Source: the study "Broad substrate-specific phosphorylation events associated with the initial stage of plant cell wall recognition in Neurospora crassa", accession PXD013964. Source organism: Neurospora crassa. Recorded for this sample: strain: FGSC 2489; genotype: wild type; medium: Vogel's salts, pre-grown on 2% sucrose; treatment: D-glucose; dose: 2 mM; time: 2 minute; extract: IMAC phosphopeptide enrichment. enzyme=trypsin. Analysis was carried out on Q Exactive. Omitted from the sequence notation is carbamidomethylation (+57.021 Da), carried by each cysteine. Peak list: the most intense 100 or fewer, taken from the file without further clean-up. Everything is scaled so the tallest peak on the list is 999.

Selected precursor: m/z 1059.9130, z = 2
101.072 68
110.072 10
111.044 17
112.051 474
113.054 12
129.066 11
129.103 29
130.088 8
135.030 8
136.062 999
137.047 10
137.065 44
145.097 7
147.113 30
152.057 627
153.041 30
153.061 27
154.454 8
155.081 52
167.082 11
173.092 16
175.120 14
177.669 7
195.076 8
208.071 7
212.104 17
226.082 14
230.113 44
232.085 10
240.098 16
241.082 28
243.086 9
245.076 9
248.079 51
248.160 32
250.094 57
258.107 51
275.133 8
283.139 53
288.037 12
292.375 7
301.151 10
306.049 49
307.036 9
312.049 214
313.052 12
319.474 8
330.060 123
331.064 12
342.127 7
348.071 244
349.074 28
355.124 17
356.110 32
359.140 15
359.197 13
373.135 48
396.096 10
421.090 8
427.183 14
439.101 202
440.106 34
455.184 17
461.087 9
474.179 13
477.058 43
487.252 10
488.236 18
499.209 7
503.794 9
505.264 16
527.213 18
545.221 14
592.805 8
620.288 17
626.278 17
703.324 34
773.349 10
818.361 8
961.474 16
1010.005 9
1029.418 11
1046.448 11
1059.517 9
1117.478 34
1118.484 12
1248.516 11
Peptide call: ATQEDVEMANNDT(+79.97)DQETK, 90%
Molecular formula: C79H128N23O41PS
Calculated mass: 2117.8096 Da
Precursor error: +0.9 ppm
Matched intensity: 12%
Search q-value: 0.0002
From protein: HMG box domain-containing protein (NCU07568, Q7S1Y5)
Protein's organism: Neurospora crassa
Annotation: 101.072 Imm-Q, 129.103 y1-H2O, 130.088 y1-NH3, 145.097 a2, 147.113 y1, 155.081 b2-H2O, 173.092 b2, 248.160 y2, 283.139 b3-H2O, 301.151 b3, 359.197 y3-H2O, 487.252 y4-H2O, 488.236 y4-NH3, 505.264 y4, 527.213 b5-H2O, 545.221 b5, 620.288 y5, 626.278 b6-H2O, 703.324 y6-H3PO4, 818.361 y7-H3PO4, 1046.448 y9-H3PO4, 1117.478 y10-H3PO4, 1118.484 y10-H3PO4+i, 1248.516 y11-H3PO4